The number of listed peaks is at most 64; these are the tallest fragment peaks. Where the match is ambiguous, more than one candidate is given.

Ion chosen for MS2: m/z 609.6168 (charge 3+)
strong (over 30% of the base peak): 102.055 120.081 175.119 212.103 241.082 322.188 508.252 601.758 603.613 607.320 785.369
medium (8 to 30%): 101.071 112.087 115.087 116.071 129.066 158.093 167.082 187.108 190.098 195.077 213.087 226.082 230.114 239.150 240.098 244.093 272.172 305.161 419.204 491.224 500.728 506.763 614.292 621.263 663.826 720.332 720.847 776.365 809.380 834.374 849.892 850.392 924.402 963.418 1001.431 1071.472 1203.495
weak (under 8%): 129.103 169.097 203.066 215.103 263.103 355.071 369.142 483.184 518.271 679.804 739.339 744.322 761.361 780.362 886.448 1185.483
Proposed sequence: QEENVRFDSDVGEFR, 0.99
Modifications: none
Calculated mass: 1825.8231 Da
Share of listed intensity explained: 77%
Precursor neutral mass: 1825.829 Da
Order not fixed by the main ion series: S9-D10, G12-E13
Marked peaks:
- y2, 322.188
- y4, 508.252
- y5, 607.320
- imm(F), 120.081
- y1, 175.119
- precursor-H2O(3+), 603.613
- imm(E), 102.055
- b2-NH3, 241.082
- y13(2+), 785.369
- b10-H2O(2+), 601.758
- y7, 809.380
- y2-NH3, 305.161
- b10-NH3, 1203.495
- b2-H2O, 240.098
- y1-NH3, 158.093
- y12(2+), 720.847
- imm(R-NH3), 112.087
- b8-H2O(2+), 500.728
- y11(2+), 663.826
- y10(2+), 614.292
- a1, 101.071
- y9, 1071.472
- y14(2+) M+1, 850.392
- a2, 230.114
- internal-RFD, 419.204
- internal-EN, 244.093
- internal-DV-CO, 187.108
- b8-NH3, 1001.431
- y14(2+), 849.892
- internal-EN-H2O, 226.082
- y8, 924.402
- y4-NH3, 491.224
- y13-H2O(2+), 776.365
- b6-NH3, 739.339
- b3-H2O, 369.142
- b4-H2O, 483.184
- internal-FD, 263.103
- b13-H2O(2+), 744.322
- internal-DS, 203.066
- internal-DV, 215.103
- b12-H2O(2+), 679.804
- internal-VRFD, 518.271

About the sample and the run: Sample origin: Homo sapiens. Conditions of this sample: strain: EBV-transformed B-lymphoblastoid cell line; material: cells; medium: RPMI with 10% fetal calf serum; extract: HLA-DQ bound peptides, anti-DQ affinity purification and acid elution; method: nano-LC C18, Q Exactive data-dependent acquisition, positive mode. Acquired with HCD fragmentation.